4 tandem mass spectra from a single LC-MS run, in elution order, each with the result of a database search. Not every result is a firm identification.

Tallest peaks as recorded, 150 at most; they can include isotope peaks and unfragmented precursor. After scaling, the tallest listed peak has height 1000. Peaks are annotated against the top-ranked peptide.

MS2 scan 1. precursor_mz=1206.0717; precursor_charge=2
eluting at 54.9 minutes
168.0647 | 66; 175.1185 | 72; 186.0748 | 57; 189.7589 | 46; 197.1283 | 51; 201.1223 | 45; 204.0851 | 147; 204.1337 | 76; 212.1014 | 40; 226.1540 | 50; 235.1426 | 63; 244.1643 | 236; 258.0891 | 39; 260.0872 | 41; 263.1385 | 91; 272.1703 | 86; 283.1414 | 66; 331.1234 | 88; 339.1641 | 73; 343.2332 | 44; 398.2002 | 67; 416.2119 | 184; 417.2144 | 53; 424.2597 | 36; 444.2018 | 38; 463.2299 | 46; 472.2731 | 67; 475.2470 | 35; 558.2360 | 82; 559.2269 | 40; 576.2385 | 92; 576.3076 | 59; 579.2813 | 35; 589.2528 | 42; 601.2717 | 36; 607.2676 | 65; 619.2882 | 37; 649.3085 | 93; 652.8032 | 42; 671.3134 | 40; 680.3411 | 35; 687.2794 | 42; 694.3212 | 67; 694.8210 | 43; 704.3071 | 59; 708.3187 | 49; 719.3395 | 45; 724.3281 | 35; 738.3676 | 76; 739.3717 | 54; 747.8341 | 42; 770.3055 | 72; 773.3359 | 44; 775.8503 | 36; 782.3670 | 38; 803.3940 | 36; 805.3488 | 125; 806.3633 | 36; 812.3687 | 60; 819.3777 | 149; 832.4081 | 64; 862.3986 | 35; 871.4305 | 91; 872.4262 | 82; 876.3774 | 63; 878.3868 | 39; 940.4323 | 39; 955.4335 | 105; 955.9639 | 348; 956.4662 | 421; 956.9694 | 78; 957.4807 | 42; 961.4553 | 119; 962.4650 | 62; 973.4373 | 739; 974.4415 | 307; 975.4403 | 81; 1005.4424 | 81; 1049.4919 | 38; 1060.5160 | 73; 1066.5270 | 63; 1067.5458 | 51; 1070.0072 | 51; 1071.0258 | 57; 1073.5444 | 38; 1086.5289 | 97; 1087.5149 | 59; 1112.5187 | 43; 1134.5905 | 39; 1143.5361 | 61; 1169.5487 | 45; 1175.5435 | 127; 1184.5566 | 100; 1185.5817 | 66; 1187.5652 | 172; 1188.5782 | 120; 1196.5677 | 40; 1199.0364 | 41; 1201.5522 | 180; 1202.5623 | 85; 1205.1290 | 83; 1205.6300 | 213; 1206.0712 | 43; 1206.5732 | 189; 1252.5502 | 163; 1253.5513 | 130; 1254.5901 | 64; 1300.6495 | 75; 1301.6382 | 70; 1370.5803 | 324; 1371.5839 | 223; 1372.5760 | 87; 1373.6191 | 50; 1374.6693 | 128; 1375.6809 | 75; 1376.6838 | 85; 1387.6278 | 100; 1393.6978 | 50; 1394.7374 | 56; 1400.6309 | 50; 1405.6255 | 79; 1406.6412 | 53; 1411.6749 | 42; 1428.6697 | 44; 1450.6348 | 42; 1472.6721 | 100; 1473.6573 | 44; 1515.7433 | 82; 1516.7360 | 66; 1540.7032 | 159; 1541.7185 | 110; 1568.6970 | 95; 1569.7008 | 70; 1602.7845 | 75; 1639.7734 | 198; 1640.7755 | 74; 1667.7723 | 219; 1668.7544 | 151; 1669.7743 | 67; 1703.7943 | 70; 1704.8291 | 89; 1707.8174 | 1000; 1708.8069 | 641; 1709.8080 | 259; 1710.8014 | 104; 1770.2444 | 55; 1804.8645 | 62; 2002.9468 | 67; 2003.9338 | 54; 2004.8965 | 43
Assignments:
- b(17), 1707.8174
- y(9), 973.4373
- b(17) 13C, 1708.8069
- y(9) 13C, 974.4415
- b(17) 13C2, 1709.8080
- y(4), 416.2119
- y(11), 1187.5652
- y(7), 805.3488
- y(11) 13C, 1188.5782
- y(9)-H2O, 955.4335
- b(17) 13C3, 1710.8014
- y(10), 1086.5289
- y(5), 576.2385
- b(4), 331.1234
- y(5)-H2O, 558.2360
- y(14), 1515.7433
- y(9) 13C2, 975.4403
- y(2), 204.1337
- y(12), 1300.6495
- y(15), 1602.7845
- y(16), 1703.7943
- y(4)-H2O, 398.2002
- y(14) 13C, 1516.7360
- b(6), 607.2676
- y(8), 876.3774
- y(17), 1804.8645
- y(6), 704.3071
- y(4) 13C, 417.2144
- b(7), 708.3187
- y(11)-H2O, 1169.5487
- prec 2+, 1206.0712
- b(6)-H2O, 589.2528
- y(6)-NH3, 687.2794
- y(13)-NH3, 1411.6749
- int. SGD, 260.0872
- b(9)-H2O, 878.3868
- b(5), 444.2018
Likeliest peptide: ASGDLYTTSSQLTLPATQC[+57.0215]PDGK
Confidence: very strong, 99%
Precursor mass error: -1.4 ppm

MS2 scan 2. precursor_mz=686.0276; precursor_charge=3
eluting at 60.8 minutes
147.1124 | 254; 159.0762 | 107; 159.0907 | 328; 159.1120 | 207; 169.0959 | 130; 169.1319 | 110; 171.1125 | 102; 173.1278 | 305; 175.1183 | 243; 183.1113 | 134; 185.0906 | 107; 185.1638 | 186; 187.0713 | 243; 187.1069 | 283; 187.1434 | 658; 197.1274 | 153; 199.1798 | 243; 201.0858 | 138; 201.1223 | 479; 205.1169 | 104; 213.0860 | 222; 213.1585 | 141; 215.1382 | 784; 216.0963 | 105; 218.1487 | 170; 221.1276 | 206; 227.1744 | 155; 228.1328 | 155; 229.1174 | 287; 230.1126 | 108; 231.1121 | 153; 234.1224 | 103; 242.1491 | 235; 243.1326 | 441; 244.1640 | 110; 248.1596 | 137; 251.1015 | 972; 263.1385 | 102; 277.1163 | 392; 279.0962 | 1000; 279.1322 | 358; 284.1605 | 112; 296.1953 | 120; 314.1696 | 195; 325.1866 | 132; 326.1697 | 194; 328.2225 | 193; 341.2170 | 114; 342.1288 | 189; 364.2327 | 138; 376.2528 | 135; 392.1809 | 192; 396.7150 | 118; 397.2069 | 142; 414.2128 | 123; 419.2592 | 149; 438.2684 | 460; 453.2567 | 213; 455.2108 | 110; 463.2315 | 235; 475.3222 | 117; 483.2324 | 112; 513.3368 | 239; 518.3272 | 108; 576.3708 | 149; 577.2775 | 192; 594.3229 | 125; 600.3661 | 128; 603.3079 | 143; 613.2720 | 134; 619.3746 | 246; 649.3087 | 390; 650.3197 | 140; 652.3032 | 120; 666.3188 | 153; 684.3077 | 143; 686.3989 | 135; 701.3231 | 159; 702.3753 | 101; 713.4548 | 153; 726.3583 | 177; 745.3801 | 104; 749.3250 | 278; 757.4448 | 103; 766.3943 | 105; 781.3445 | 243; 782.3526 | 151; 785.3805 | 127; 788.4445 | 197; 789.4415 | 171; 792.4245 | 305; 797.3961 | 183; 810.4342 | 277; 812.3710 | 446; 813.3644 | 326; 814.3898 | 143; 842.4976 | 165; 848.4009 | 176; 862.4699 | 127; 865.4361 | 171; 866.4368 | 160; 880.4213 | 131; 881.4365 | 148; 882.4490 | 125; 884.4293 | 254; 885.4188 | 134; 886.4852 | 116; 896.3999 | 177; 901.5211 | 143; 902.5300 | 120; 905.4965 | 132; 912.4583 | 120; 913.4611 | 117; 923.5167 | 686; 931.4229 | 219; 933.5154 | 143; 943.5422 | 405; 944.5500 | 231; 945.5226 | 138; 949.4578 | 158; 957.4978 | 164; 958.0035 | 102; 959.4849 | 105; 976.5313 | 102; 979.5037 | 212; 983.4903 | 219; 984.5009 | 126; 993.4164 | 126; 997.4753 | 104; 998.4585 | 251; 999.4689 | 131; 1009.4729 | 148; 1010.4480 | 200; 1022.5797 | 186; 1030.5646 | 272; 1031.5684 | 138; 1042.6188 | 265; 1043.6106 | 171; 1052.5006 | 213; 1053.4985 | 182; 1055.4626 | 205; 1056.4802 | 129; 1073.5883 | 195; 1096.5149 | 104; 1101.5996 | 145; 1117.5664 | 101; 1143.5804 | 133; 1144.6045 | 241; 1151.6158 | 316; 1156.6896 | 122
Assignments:
- b(2), 187.1069
- y(1), 147.1124
- y(5), 619.3746
- b(9), 983.4903
- a(2), 159.1120
- y(9), 1073.5883
- y(3), 419.2592
- b(4)-H2O, 397.2069
- y(2), 248.1596
- b(2)-H2O, 169.0959
- b(9) 13C, 984.5009
- b(8), 912.4583
- b(8) 13C, 913.4611
- y(4), 518.3272
- y(8), 976.5313
Likeliest peptide: VSLDVNHFAPDELTVK[+43.0058]TK
Confidence: very weak, 30%
Other candidates: anything else - moderate, 70%

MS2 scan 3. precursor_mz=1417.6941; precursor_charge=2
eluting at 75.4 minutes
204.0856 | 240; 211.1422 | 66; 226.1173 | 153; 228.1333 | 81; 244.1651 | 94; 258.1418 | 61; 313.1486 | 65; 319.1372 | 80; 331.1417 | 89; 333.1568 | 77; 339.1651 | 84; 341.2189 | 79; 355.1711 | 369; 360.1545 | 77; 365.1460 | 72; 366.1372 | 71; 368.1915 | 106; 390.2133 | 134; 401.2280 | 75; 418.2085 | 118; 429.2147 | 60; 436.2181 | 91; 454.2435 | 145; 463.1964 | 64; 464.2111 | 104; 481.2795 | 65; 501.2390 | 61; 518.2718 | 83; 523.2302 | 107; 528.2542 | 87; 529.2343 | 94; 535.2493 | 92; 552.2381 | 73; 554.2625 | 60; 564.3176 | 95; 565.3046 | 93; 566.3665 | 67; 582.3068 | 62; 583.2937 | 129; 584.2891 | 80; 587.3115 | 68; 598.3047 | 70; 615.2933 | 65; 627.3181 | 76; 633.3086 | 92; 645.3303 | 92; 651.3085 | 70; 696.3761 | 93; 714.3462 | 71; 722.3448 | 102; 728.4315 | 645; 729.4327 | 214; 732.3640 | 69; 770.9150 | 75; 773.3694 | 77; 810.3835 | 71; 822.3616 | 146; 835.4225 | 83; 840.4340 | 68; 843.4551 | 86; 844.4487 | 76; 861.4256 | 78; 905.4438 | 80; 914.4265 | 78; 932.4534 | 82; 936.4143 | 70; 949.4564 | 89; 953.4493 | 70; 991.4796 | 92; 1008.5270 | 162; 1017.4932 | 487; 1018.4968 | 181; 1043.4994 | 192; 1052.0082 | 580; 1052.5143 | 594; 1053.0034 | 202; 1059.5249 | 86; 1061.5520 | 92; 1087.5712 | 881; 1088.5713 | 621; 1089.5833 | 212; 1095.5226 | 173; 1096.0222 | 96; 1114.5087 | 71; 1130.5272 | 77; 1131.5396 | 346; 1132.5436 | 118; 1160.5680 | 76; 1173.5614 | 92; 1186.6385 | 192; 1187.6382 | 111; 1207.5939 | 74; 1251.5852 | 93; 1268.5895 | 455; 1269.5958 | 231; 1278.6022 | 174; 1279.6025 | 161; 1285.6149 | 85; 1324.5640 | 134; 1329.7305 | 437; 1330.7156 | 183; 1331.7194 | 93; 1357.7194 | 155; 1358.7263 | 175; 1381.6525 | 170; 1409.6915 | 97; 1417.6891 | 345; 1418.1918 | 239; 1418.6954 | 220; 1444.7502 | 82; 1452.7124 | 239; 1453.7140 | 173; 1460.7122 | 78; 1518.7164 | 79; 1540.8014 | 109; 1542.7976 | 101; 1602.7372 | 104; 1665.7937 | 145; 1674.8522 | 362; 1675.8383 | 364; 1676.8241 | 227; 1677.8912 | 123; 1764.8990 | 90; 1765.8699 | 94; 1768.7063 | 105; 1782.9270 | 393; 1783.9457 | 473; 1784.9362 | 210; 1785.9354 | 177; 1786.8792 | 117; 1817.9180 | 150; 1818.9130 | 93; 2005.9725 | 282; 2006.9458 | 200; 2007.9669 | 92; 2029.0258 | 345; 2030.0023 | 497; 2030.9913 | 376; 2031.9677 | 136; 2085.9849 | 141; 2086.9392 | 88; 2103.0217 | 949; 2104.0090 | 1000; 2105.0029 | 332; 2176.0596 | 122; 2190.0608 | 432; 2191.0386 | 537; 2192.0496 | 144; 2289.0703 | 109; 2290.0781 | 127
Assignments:
- y(17) 13C, 2104.0090
- y(17), 2103.0217
- y(17) 2+ 13C, 1052.5143
- y(17) 2+, 1052.0082
- y(7), 1017.4932
- y(9), 1268.5895
- y(18), 2190.0608
- y(8), 1131.5396
- prec 2+, 1417.6891
- y(17) 13C2, 2105.0029
- y(16), 2005.9725
- y(11), 1452.7124
- prec 2+ 13C, 1418.1918
- y(9) 13C, 1269.5958
- prec 2+ 13C2, 1418.6954
- y(17)-NH3 2+, 1043.4994
- y(7) 13C, 1018.4968
- y(22)-NH3 2+, 1278.6022
- y(18) 2+, 1095.5226
- y(11) 13C, 1453.7140
- y(10), 1381.6525
- b(18), 1817.9180
- y(13), 1665.7937
- y(17)-NH3, 2085.9849
- a(5), 390.2133
- y(19) 13C, 2290.0781
- y(8) 13C, 1132.5436
- b(5), 418.2085
- y(19), 2289.0703
- y(18) 2+ 13C, 1096.0222
- b(6)-NH3, 529.2343
- y(9)-NH3, 1251.5852
- b(18) 13C, 1818.9130
- b(7), 645.3303
- b(19)-NH3 2+, 949.4564
- b(6)-H2O, 528.2542
- b(4), 319.1372
- y(5), 773.3694
- b(7)-H2O, 627.3181
- int. PFR, 401.2280
- int. PPNEN, 552.2381
- b(8)-H2O, 714.3462
- y(8)-NH3, 1114.5087
- int. PPNENV, 651.3085
- b(8), 732.3640
- int. FRPW, 587.3115
Likeliest peptide: GFGGVQVSPPNENVAIHNPFRPWWE
Confidence: strong, 90%
Precursor mass error: +0.4 ppm

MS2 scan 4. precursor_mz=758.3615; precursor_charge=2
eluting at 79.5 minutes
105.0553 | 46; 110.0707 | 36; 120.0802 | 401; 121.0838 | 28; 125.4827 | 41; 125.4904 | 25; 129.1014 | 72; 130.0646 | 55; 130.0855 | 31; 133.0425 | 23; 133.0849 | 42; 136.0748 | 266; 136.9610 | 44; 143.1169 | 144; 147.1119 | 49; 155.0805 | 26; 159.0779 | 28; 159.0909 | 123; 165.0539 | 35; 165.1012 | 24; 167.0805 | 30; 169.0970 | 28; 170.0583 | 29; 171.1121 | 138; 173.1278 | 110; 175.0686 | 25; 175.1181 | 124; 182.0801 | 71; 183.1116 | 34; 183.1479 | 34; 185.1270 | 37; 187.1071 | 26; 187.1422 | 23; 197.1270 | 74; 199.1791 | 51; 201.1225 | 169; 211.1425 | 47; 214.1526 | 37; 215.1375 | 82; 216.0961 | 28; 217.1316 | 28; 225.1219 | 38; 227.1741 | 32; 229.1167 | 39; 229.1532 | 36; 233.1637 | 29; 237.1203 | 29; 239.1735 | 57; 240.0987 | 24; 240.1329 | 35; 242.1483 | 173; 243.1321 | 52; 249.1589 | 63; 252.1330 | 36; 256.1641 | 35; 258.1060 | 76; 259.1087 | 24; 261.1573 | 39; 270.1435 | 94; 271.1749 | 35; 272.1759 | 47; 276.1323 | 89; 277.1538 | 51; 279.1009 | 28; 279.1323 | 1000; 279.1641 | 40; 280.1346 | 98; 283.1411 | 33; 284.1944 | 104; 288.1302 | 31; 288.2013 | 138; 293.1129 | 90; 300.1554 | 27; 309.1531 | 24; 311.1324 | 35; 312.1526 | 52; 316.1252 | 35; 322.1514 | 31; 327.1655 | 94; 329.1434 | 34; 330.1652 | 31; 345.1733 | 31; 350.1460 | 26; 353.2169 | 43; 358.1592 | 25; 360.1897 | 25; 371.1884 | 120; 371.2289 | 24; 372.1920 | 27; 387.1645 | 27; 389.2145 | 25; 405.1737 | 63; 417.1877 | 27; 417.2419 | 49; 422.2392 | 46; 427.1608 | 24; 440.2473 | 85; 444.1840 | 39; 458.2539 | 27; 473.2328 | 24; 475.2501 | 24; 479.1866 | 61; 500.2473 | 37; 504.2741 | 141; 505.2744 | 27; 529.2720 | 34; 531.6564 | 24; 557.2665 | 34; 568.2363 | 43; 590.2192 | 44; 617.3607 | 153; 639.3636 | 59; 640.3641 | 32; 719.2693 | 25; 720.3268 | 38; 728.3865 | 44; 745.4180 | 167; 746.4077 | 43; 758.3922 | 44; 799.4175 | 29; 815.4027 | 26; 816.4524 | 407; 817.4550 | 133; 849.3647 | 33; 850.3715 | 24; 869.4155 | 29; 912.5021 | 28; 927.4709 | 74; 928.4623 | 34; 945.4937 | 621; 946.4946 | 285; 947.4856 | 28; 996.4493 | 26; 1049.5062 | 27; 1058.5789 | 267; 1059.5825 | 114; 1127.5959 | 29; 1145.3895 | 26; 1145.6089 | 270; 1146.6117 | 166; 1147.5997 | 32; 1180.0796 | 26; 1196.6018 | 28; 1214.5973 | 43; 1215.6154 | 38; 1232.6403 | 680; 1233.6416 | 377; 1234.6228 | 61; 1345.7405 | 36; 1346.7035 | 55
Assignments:
- y(2), 279.1323
- F immonium, 120.0802
- Y immonium, 136.0748
- b(2), 242.1483
- W immonium, 159.0909
- b(3), 371.1884
- y(2) 13C, 280.1346
- y(1), 182.0801
- int. EFQ, 405.1737
- int. EWY, 479.1866
- int. YEFQ, 568.2363
- int. QEW, 444.1840
- b(2)-NH3, 225.1219
- b(5), 720.3268
- a(2), 214.1526
- b(4), 557.2665
- a(4), 529.2720
- b(6), 849.3647
- F immonium 13C, 121.0838
- b(3) 13C, 372.1920
- int. EFQ-H2O, 387.1645
- b(7), 996.4493
- int. FQI, 389.2145
- b(6) 13C, 850.3715
Likeliest peptide: IQEWYEFQIPY
Confidence: very strong, 99%
Precursor mass error: +0.2 ppm

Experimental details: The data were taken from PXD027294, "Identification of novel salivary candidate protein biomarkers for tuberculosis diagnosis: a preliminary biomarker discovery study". Material from Homo sapiens was analysed. Sample details: material: saliva. Cleavage enzyme: trypsin. Instrument used: Q Exactive. Fragmentation used: HCD.